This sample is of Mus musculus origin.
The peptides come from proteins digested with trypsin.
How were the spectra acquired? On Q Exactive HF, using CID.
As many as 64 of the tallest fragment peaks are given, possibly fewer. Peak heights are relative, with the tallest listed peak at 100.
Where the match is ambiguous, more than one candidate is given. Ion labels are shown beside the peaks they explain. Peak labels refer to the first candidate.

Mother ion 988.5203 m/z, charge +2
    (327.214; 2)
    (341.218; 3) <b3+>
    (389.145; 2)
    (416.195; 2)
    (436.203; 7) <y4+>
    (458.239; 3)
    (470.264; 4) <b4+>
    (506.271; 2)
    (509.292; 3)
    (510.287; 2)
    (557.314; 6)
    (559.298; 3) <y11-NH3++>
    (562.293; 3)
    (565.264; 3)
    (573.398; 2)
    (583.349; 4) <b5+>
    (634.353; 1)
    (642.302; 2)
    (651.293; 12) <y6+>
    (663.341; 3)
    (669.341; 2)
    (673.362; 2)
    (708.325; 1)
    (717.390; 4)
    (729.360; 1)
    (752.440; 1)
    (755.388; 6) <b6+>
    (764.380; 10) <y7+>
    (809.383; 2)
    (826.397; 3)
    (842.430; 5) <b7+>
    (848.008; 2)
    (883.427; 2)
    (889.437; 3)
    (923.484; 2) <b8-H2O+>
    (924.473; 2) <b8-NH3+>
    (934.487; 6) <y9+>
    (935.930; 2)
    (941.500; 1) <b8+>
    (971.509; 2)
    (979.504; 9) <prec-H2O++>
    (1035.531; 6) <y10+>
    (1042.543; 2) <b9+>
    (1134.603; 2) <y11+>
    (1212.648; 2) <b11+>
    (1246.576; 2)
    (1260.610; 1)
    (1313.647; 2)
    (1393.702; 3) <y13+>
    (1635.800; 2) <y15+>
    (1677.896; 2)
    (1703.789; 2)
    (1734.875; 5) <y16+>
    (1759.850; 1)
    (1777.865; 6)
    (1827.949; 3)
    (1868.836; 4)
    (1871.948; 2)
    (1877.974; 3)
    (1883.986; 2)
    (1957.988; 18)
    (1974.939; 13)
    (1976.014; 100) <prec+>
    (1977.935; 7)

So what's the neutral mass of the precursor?
By the relation M = (m/z − 1.00728) × 2, M is 1975.026 Da.

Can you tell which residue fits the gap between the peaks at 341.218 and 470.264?
Gap: 129.046 | Match: glutamate (E) | Residue mass: 129.043

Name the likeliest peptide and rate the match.
LQVELD[Carbamidomethyl]SVTGLLSQSDSK, 90%

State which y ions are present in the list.
y4, y6, y7, y9, y10, y11, y13, y15 and y16.

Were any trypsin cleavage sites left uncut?
Zero.

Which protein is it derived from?
Myosin-9 (Myh9, Q8VDD5), residues 1278 to 1295.